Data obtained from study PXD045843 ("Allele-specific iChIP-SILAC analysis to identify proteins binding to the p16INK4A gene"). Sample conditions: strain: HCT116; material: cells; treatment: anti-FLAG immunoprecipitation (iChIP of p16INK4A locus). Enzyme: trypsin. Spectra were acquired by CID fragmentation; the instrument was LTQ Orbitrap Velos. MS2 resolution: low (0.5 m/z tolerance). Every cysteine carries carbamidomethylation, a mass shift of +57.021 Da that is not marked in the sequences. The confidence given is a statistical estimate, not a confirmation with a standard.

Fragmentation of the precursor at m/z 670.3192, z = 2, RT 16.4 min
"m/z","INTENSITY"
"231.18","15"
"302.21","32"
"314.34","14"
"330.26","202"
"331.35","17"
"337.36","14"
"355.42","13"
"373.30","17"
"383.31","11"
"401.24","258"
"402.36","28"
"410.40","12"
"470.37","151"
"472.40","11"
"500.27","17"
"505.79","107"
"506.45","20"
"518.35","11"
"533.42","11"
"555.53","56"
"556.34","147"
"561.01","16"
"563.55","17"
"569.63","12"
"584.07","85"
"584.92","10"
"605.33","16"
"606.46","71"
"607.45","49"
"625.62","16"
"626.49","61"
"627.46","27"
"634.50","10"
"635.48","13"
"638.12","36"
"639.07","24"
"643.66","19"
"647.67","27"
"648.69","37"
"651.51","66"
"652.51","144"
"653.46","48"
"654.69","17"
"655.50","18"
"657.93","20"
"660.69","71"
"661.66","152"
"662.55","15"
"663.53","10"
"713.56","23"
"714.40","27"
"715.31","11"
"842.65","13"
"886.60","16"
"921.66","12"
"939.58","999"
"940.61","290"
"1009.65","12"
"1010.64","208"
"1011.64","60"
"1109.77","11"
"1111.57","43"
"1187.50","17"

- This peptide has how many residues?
  13 residues long.

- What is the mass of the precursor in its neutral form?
  1338.624 Da, calculated as (m/z − 1.00728) × 2.

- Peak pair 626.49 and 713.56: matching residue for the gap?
  Observed difference: 87.07. Matching residue: serine (S). Residue mass: 87.03.

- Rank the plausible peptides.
  DDVAPESGDTTVK(+6)
Certainty: firm, 99%

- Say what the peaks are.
  302.21 a3, 330.26 b3, 401.24 b4, 402.36 b4 isotope, 470.37 a5 or y9++, 505.79 y10++, 555.53 y11++, 626.49 y6, 661.66 precursor-H2O++, 713.56 y7, 714.40 b7, 715.31 b7 isotope, 939.58 y9, 940.61 y9 isotope, 1010.64 y10, 1011.64 y10 isotope

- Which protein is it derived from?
  Ribosomal L1 domain-containing protein 1 (RSL1D1, O76021), residues 319 to 331.

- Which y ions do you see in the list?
  y6, y7, y9, y10 and y11.

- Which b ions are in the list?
  b3, b4 and b7.

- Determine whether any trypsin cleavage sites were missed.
  No site was missed.